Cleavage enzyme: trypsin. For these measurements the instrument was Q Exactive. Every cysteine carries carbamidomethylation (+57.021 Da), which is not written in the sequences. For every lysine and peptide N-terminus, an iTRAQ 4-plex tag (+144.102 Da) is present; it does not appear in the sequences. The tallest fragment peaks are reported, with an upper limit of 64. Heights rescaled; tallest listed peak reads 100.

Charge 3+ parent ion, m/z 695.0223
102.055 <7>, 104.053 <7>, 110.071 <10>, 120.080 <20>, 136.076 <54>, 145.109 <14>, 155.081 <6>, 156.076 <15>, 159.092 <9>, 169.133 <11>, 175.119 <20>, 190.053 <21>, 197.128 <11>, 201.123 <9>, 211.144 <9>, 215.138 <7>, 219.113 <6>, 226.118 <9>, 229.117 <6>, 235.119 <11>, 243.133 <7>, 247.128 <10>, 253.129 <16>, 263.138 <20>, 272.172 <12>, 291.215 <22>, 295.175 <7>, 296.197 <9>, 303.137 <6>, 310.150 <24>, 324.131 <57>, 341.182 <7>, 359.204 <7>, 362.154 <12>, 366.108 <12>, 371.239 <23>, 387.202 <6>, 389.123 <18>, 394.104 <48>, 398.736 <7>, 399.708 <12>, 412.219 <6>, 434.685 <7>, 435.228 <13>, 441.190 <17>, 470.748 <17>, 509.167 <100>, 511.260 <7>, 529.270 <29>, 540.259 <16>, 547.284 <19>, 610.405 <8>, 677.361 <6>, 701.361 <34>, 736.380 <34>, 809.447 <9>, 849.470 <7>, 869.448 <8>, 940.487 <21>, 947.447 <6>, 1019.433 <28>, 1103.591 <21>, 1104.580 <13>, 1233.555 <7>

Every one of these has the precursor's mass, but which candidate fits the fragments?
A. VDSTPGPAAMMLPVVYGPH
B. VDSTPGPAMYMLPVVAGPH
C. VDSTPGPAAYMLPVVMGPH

C, that is, VDSTPGPAAYMLPVVMGPH.

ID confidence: 99%
Matched peaks:
- immonium Y, 136.076
- y7, 736.380
- b6, 701.361
- b4-H2O, 529.270
- y3, 310.150
- b9, 940.487
- b4, 547.284
- y4, 441.190
- y2, 253.129
- y5, 540.259
- y1, 156.076
- tag ion, 145.109
- y2-H2O, 235.119
- immonium H, 110.071
- internal-GPA, 226.118
- internal-PVV, 296.197
- b8, 869.448
- y8, 849.470
- b2, 359.204
- immonium M, 104.053